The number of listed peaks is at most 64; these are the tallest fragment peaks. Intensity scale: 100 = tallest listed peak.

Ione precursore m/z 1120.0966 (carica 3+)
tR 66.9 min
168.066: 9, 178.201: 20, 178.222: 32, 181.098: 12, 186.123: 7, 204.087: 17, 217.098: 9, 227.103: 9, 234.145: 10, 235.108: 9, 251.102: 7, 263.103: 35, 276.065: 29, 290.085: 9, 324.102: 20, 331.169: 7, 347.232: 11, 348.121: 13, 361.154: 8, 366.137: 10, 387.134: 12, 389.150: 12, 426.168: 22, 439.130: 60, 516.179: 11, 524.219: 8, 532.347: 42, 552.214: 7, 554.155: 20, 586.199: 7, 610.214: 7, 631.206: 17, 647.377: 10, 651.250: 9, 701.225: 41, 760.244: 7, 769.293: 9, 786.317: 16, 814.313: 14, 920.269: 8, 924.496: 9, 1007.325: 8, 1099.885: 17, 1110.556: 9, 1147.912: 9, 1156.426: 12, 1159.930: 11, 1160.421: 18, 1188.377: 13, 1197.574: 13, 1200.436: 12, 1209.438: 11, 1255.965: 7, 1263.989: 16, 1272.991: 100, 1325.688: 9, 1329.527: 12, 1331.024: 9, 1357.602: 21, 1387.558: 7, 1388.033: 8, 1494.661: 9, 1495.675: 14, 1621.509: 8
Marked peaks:
234.145 → y2
347.232 → y3
532.347 → y5
647.377 → y6
924.496 → y8
1110.556 → y10
1197.574 → y11
1357.602 → y12
1494.661 → y13
1159.930 → y19 2+
1272.991 → y21 2+
1329.527 → y22 2+
263.103 → b2
426.168 → b3
586.199 → b4
701.225 → b5
814.313 → b6
1200.436 → b9
1263.989 → y21-H2O 2+
235.108 → a2
786.317 → a6
186.123 → int. GK
227.103 → int. PE
276.065 → int. C[+57.0215]D
324.102 → int. YC[+57.0215]
387.134 → int. PEC[+57.0215]
389.150 → int. C[+57.0215]DI
439.130 → int. DYC[+57.0215]
516.179 → int. PEC[+57.0215]E
552.214 → int. YC[+57.0215]DI
554.155 → int. DYC[+57.0215]D
631.206 → int. PEC[+57.0215]ED
760.244 → int. PEC[+57.0215]EDE
1495.675 → y13 isotope
Candidates: {"FDYC[+57.0215]DIPEC[+57.0215]EDEC[+57.0215]MHC[+57.0215]SGENYDGKISK": 0.99}
Elemental formula: C137H200N36O53S5
Calculated mass: 3357.2665 Da
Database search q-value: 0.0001
From protein: Plasminogen (PLG, P12545)
Measured neutral mass: 3357.268 Da
Order taken from the database: F1-D2, P7-E8, E10-M14, G18-E19, N20-Y21, G23-K24, S26-K27

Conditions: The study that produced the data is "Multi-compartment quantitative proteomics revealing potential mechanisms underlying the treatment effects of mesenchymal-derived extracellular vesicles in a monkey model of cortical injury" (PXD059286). The origin of the sample is Macaca mulatta. Experimental condition: material: depleted plasma; health: cortical injury of primary motor cortex; time: 14 days after injury (before second infusion). The proteins underwent trypsin digestion. Acquisition: HCD on Orbitrap Fusion Lumos.